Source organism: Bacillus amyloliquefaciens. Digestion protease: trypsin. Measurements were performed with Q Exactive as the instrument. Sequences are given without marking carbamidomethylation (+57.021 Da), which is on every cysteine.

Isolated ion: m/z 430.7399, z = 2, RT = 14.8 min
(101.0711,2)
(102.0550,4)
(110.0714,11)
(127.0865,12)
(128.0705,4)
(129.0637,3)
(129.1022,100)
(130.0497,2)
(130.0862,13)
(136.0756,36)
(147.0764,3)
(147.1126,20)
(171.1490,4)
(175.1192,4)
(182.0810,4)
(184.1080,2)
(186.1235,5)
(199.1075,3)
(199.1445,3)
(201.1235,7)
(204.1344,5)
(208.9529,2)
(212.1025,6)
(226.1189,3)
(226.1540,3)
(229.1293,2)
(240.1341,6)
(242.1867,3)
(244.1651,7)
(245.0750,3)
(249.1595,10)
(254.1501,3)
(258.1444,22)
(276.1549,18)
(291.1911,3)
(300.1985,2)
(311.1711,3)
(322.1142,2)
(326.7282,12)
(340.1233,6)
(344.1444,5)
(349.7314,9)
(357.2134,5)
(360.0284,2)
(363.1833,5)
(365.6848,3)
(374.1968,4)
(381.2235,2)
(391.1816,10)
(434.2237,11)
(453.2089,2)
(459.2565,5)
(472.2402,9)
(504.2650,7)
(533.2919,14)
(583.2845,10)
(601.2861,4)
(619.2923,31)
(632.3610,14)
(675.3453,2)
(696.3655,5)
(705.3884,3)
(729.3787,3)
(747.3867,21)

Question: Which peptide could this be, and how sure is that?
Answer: IKDIDEK (99%)

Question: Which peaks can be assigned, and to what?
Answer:
  102.0550 E immonium
  129.1022 y_1-18
  130.0862 y_1-17
  147.1126 y_1
  242.1867 b_2
  258.1444 y_2-18
  276.1549 y_2
  344.1444 internal DID
  357.2134 b_3
  365.6848 y_6-17^2
  374.1968 y_6^2
  391.1816 y_3
  472.2402 internal KDID
  504.2650 y_4
  601.2861 y_5-18
  619.2923 y_5
  729.3787 y_6-18
  747.3867 y_6

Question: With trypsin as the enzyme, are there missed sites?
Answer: 1 skipped, after K2.

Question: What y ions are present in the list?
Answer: y1, y2, y3, y4, y5 and y6.

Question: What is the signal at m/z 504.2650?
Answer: That's y_4 at m/z 504.2650, in other words the last 4 residues (IDEK), charge 1+.